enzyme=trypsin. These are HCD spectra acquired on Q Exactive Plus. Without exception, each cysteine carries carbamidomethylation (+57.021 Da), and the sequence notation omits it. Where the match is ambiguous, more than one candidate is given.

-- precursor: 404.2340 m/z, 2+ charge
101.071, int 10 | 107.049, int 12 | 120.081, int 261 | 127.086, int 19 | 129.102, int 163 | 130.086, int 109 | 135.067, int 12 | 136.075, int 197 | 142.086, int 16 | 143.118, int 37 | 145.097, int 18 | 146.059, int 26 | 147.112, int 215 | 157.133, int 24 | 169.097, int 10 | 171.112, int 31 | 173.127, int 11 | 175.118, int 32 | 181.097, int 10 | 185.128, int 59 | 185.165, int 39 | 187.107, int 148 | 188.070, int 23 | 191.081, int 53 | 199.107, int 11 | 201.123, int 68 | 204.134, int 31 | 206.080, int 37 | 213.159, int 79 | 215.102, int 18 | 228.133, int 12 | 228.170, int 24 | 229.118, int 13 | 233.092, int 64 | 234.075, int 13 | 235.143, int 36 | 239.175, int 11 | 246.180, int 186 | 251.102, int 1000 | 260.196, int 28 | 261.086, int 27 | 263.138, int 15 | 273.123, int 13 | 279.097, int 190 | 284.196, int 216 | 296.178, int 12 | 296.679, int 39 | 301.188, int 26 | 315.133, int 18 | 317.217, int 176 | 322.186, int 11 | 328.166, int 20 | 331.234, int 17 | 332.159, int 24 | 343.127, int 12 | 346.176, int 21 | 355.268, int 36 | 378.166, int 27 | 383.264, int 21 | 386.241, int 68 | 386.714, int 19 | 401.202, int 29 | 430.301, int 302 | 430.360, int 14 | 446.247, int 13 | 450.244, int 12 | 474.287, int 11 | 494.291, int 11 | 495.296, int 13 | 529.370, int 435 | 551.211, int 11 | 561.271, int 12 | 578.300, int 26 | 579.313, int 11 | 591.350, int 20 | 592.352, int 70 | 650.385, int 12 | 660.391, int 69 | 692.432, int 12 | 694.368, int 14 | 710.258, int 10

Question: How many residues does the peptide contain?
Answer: Residues: 7.

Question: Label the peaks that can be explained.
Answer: 251.102 a2, 529.370 y5, 430.301 y4, 284.196 internal VLA, 147.112 y1, 136.075 imm(Y), 279.097 b2, 246.180 y2, 317.217 y3, 129.102 y1-H2O, 130.086 y1-NH3, 213.159 internal VL, 185.128 internal LA, 185.165 internal VL-CO, 143.118 internal AV-CO, 235.143 internal YV-CO, 171.112 internal AV, 378.166 b3, 261.086 b2-H2O, 228.170 y2-H2O, 157.133 internal LA-CO, 383.264 internal VLAV, 263.138 internal YV, 692.432 y6

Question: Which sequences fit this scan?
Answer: DYVLAVK [almost certain]

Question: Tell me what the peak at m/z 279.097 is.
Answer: Peak m/z 279.097 -> b2: the first 2 residues (DY), charge 1+.

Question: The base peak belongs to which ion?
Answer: m/z 251.102: a2, the first 2 residues (DY), charge 1+, minus CO.

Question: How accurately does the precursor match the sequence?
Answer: m/z calculated: 404.2342. Resulting error: -0.4 ppm.

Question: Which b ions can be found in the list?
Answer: b2 and b3.